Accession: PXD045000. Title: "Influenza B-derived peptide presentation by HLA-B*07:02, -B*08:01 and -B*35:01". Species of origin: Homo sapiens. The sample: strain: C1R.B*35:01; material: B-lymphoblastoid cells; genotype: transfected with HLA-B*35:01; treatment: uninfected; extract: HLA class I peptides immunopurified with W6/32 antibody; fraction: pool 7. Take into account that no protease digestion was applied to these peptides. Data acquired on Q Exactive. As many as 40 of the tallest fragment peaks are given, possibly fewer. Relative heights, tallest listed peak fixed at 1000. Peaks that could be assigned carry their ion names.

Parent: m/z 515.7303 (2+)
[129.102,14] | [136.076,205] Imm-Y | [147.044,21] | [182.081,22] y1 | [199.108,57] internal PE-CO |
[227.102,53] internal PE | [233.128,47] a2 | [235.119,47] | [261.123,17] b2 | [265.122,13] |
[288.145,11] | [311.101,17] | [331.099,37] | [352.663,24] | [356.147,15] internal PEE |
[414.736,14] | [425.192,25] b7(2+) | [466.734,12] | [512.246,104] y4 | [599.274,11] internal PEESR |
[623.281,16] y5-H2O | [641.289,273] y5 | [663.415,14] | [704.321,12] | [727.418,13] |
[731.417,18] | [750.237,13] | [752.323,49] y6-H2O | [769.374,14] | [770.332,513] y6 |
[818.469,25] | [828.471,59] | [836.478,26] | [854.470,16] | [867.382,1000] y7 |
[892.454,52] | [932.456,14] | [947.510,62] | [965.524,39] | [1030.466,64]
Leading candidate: YPEESRSY
Probability correct: 99%
Runners-up: none
Mods: none
Chemical formula: C45H63N11O17
Share of listed intensity explained: 79%
Cleavages seen: 5 of 7
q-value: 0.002
Taxon: Homo sapiens
Neutral mass: 1029.446 Da
Order taken from the database: S5-S7